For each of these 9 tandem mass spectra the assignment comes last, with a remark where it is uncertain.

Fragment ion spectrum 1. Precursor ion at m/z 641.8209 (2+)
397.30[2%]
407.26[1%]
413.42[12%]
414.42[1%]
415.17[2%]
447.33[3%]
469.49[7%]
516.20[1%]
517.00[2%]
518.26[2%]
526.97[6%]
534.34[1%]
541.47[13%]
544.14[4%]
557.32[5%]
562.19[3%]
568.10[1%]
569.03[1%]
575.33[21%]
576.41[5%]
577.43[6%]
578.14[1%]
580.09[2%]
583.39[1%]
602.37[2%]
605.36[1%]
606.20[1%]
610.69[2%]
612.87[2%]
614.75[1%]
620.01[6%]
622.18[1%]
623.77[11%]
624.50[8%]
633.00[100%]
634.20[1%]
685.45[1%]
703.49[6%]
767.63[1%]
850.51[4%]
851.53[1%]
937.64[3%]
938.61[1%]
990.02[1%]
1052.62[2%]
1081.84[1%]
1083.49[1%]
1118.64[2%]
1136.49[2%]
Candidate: ETDSFKPPSFK
P(correct): 99%
Other candidates: nothing close
Bonds covered: 7 of 10; Taxon: Saccharomyces cerevisiae
Identified fragments: [(575.33, "y5"), (703.49, "y6 +K"), (850.51, "y7 +F"), (937.64, "y8 +S"), (469.49, "y8++"), (1052.62, "y9 +D"), (526.97, "y9++"), (577.43, "y10++ +T"), (580.09, "b5"), (1136.49, "b10"), (557.32, "y5-H2O"), (415.17, "b4-H2O"), (562.19, "b5-H2O"), (1118.64, "b10-H2O"), (633.00, "precursor-H2O++"), (576.41, "y5 M+1"), (851.53, "y7 M+1"), (938.61, "y8 M+1")]

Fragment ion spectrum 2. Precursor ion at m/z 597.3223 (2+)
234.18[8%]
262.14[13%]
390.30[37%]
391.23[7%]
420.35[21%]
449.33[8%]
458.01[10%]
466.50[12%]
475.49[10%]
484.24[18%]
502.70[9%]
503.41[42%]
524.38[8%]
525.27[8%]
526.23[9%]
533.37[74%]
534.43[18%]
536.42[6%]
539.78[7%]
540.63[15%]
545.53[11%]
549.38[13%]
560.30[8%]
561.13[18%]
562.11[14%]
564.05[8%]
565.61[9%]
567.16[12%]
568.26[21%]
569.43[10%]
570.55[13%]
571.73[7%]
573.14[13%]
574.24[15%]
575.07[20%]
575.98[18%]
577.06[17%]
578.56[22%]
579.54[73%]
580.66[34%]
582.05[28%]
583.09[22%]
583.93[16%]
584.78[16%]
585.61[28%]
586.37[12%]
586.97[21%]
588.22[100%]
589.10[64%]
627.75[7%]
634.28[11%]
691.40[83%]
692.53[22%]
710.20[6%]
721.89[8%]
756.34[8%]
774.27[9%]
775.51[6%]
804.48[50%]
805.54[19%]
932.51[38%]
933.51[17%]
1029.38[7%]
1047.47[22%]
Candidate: NFQIGTIC(+57.02)IK
P(correct): 99%
Other candidates: nothing close
Bonds covered: 8 of 9; Taxon: Saccharomyces cerevisiae
Identified fragments: [(420.35, "y3 +C(+57.02)IK"), (533.37, "y4 +I"), (634.28, "y5 +T"), (691.40, "y6 +G"), (804.48, "y7 +I"), (932.51, "y8 +Q"), (540.63, "y9++ +F"), (262.14, "b2 +NF"), (390.30, "b3 +Q"), (503.41, "b4 +I"), (560.30, "b5 +G"), (774.27, "b7 +TI"), (1047.47, "b9 +C(+57.02)I"), (756.34, "b7-H2O"), (1029.38, "b9-H2O"), (234.18, "a2"), (588.22, "precursor-H2O++"), (391.23, "b3 M+1"), (534.43, "y4 M+1"), (692.53, "y6 M+1"), (805.54, "y7 M+1"), (933.51, "y8 M+1")]

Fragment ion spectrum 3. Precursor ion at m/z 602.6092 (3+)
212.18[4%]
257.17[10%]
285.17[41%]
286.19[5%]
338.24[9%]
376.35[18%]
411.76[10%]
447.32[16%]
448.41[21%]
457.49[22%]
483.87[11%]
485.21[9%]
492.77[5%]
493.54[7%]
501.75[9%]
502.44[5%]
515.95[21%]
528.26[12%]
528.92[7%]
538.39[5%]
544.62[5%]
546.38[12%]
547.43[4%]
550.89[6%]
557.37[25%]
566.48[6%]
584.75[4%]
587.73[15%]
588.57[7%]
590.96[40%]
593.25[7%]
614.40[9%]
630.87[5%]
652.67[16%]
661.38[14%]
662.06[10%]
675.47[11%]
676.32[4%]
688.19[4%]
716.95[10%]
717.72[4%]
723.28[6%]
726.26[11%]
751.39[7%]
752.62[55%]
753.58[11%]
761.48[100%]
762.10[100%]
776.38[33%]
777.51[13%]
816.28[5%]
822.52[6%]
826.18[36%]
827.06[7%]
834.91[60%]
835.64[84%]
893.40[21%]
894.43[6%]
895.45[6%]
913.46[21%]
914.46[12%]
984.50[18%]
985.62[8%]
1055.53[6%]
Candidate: HFAEEHAAHTENAWR
P(correct): 99%
Other candidates: nothing close
Bonds covered: 11 of 14; Taxon: Saccharomyces cerevisiae
Identified fragments: [(546.38, "y4"), (675.47, "y5 +E"), (776.38, "y6 +T"), (913.46, "y7 +H"), (457.49, "y7++"), (984.50, "y8 +A"), (492.77, "y8++"), (1055.53, "y9 +A"), (661.38, "y11++ +EH"), (726.26, "y12++ +E"), (761.48, "y13++ +A"), (834.91, "y14++ +F"), (285.17, "b2 +HF"), (485.21, "b4 +AE"), (614.40, "b5 +E"), (751.39, "b6 +H"), (376.35, "b6++"), (822.52, "b7 +A"), (411.76, "b7++"), (893.40, "b8 +A"), (447.32, "b8++"), (515.95, "b9++ +H"), (566.48, "b10++ +T"), (630.87, "b11++ +E"), (448.41, "y7-H2O++"), (483.87, "y8-H2O++"), (716.95, "y12-H2O++"), (257.17, "a2"), (338.24, "b3-H2O or y5++"), (528.26, "y9++ or y4-H2O"), (557.37, "b10-H2O++ or y14+++"), (547.43, "y4 M+1"), (676.32, "y5 M+1"), (777.51, "y6 M+1"), (894.43, "b8 M+1"), (914.46, "y7 M+1"), (985.62, "y8 M+1")]

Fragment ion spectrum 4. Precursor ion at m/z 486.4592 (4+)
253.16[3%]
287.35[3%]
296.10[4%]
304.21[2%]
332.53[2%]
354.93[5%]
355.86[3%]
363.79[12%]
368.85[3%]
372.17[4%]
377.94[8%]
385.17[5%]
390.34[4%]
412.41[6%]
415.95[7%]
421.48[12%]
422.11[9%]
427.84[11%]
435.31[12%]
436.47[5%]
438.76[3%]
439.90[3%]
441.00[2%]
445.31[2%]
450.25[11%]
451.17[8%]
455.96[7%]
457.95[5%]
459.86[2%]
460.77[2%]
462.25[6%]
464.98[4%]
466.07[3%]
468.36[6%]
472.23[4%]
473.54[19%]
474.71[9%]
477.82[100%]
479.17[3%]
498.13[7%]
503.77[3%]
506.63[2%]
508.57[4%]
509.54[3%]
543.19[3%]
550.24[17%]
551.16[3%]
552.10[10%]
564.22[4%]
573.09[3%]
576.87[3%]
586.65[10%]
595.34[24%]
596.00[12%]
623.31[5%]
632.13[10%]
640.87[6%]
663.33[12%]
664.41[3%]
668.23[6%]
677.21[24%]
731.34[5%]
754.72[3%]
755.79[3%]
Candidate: DHHSNYSSHSQIDMER
P(correct): 99%
Other candidates: nothing close
Bonds covered: 8 of 15; Taxon: Saccharomyces cerevisiae
Identified fragments: [(304.21, "y2 +ER"), (435.31, "y3 +M"), (550.24, "y4 +D"), (663.33, "y5 +I"), (552.10, "y9++"), (595.34, "y10++ +S"), (677.21, "y11++ +Y"), (253.16, "b2 +DH"), (377.94, "b6++"), (421.48, "b7++ +S"), (427.84, "b11+++"), (436.47, "y3 M+1"), (551.16, "y4 M+1"), (664.41, "y5 M+1")]

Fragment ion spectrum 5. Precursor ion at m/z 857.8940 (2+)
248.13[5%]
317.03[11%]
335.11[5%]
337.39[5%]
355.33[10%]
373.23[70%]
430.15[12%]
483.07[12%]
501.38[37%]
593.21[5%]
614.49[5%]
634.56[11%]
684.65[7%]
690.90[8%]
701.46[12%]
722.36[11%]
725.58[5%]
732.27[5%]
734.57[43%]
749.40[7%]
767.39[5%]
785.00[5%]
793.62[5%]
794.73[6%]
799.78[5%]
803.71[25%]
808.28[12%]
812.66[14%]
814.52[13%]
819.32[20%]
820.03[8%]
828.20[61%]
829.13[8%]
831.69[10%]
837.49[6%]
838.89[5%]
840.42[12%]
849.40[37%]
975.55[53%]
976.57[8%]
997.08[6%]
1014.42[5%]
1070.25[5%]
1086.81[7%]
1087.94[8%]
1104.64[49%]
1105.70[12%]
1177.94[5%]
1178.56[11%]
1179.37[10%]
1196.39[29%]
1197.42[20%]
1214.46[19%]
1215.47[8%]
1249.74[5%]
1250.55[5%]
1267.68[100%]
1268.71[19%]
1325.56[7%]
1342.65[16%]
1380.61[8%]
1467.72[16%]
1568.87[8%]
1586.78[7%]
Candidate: SC(+57.02)SIYENC(+57.02)SIKPEK
P(correct): 99%
Other candidates: nothing close
Bonds covered: 11 of 13; Taxon: Saccharomyces cerevisiae
Identified fragments: [(373.23, "y3 +PEK"), (501.38, "y4 +K"), (614.49, "y5 +I"), (701.46, "y6 +S"), (975.55, "y8 +NC(+57.02)"), (1104.64, "y9 +E"), (1267.68, "y10 +Y"), (634.56, "y10++"), (1380.61, "y11 +I"), (690.90, "y11++"), (1467.72, "y12 +S"), (734.57, "y12++"), (814.52, "y13++ +C(+57.02)"), (248.13, "b2 +SC(+57.02)"), (335.11, "b3 +S"), (1014.42, "b8"), (1214.46, "b10 +SI"), (1342.65, "b11 +K"), (1568.87, "b13 +PE"), (785.00, "b13++"), (355.33, "y3-H2O"), (1249.74, "y10-H2O"), (1250.55, "y10-NH3"), (725.58, "y12-H2O++"), (317.03, "b3-H2O"), (430.15, "b4-H2O"), (593.21, "b5-H2O"), (722.36, "b6-H2O"), (837.49, "b7-NH3"), (1325.56, "b11-NH3"), (976.57, "y8 M+1"), (1105.70, "y9 M+1"), (1215.47, "b10 M+1"), (1268.71, "y10 M+1")]

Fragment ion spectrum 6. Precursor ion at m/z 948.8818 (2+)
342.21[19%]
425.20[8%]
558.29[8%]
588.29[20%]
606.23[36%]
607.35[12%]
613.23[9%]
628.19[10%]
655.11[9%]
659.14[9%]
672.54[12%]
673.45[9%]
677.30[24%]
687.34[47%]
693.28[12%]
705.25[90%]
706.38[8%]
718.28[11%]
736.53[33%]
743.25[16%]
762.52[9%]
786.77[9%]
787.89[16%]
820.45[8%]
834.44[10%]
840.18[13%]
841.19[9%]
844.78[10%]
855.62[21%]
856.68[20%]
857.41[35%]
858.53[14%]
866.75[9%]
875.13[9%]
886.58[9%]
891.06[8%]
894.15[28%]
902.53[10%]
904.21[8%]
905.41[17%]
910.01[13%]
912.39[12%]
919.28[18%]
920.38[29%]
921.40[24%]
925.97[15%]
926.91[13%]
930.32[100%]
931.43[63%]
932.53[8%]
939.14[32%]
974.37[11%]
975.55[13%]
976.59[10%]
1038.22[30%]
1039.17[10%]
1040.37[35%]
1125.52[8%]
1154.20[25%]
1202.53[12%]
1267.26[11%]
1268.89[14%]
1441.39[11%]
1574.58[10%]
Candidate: VIAC(+57.02)AIDNPEAC(+57.02)EMC(+57.02)SG
P(correct): 90%
Other candidates: nothing close
Bonds covered: 4 of 16; Taxon: Saccharomyces cerevisiae
Identified fragments: [(1040.37, "y9"), (1154.20, "y10 +N"), (628.19, "b6"), (857.41, "b8 +DN"), (1574.58, "b14"), (743.25, "y6 or b7"), (858.53, "b8 M+1")]

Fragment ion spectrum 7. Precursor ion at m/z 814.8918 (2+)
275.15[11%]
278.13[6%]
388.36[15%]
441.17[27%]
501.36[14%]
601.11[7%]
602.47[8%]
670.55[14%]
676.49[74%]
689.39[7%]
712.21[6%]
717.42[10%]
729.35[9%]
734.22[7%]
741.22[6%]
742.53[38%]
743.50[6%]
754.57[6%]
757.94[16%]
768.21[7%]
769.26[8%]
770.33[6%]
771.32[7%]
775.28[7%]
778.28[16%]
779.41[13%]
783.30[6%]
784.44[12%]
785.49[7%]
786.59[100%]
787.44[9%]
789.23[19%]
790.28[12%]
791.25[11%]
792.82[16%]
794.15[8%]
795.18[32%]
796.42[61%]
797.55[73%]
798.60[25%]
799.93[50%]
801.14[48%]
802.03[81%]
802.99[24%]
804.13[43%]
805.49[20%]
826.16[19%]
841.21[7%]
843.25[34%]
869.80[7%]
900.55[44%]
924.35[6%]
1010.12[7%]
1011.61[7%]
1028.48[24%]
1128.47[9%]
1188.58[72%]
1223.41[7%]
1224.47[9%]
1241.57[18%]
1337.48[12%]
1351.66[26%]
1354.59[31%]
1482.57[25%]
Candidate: NYYC(+57.02)QNPSTLIQK
P(correct): 99%
Other candidates: nothing close
Bonds covered: 12 of 12; Taxon: Saccharomyces cerevisiae
Identified fragments: [(275.15, "y2 +QK"), (388.36, "y3 +I"), (501.36, "y4 +L"), (602.47, "y5 +T"), (689.39, "y6 +S"), (786.59, "y7 +P"), (900.55, "y8 +N"), (1028.48, "y9 +Q"), (1188.58, "y10 +C(+57.02)"), (1351.66, "y11 +Y"), (676.49, "y11++"), (757.94, "y12++ +Y"), (278.13, "b2 +NY"), (441.17, "b3 +Y"), (601.11, "b4 +C(+57.02)"), (729.35, "b5 +Q"), (843.25, "b6 +N"), (1128.47, "b9 +PST"), (1241.57, "b10 +L"), (1354.59, "b11 +I"), (1482.57, "b12 +Q"), (1011.61, "y9-NH3"), (712.21, "b5-NH3"), (1223.41, "b10-H2O"), (1224.47, "b10-NH3"), (1337.48, "b11-NH3"), (787.44, "y7 M+1")]

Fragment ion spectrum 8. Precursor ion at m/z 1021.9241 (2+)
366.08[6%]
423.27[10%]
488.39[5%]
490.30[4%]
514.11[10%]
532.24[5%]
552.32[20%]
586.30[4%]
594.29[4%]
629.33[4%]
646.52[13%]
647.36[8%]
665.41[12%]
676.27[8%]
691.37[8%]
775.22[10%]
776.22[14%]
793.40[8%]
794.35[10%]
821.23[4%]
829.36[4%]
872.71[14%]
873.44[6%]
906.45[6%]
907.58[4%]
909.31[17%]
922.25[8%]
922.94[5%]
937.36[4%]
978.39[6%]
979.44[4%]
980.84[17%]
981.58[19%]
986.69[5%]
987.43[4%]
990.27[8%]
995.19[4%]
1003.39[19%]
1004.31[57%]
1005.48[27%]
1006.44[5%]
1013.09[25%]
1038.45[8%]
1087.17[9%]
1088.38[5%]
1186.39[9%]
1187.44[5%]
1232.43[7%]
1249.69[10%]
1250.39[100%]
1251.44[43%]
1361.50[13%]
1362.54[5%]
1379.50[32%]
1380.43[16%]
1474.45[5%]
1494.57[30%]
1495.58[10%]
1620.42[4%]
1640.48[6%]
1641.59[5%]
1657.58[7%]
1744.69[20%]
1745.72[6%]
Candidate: QAVSYDEPDEDEIETM(+15.99)R
P(correct): 99%
Other candidates: nothing close
Bonds covered: 12 of 16; Taxon: Saccharomyces cerevisiae
Identified fragments: [(423.27, "y3 +TM(+15.99)R"), (552.32, "y4 +E"), (665.41, "y5 +I"), (794.35, "y6 +E"), (909.31, "y7 +D"), (1038.45, "y8 +E"), (1250.39, "y10 +PD"), (1379.50, "y11 +E"), (1494.57, "y12 +D"), (1657.58, "y13 +Y"), (829.36, "y13++"), (1744.69, "y14 +S"), (872.71, "y14++"), (922.25, "y15++ +V"), (793.40, "b7"), (1249.69, "b11"), (532.24, "b5-NH3"), (646.52, "b6-H2O"), (775.22, "b7-H2O"), (776.22, "b7-NH3"), (873.44, "b8-NH3"), (987.43, "b9-H2O"), (1474.45, "b13-NH3"), (1361.50, "b12-NH3 or y11-H2O"), (1013.09, "precursor-H2O++"), (1251.44, "y10 M+1"), (1380.43, "y11 M+1"), (1495.58, "y12 M+1"), (1745.72, "y14 M+1")]

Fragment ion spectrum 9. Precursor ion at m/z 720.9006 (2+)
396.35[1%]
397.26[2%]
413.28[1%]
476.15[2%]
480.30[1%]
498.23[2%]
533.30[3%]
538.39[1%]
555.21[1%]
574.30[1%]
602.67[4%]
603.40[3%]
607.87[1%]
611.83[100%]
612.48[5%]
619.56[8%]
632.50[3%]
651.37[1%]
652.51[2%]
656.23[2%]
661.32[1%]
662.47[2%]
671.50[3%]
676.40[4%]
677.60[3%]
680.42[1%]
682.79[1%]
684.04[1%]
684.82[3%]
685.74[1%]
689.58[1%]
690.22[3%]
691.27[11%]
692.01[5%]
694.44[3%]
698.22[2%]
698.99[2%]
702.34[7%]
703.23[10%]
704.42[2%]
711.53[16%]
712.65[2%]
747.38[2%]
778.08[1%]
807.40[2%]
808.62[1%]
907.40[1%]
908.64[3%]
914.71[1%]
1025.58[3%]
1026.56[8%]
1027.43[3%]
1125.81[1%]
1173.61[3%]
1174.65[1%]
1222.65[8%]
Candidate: not identified

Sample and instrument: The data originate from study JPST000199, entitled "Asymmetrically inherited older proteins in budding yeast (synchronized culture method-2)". The sample was sourced from Saccharomyces cerevisiae. The study seeks yeast proteins whose older copies are preferentially retained by mother cells at division, which may contribute to replicative aging. Virgin G1 cells were grown through one synchronized cycle while newly synthesized proteins were labelled with stable-isotope amino acids; mother and daughter cells were then separated and their proteomes analysed in three datasets, each fractionated. Peptides were produced with trypsin as the protease. For these measurements the instrument was LTQ Orbitrap. Fragment tolerance: 0.5 m/z.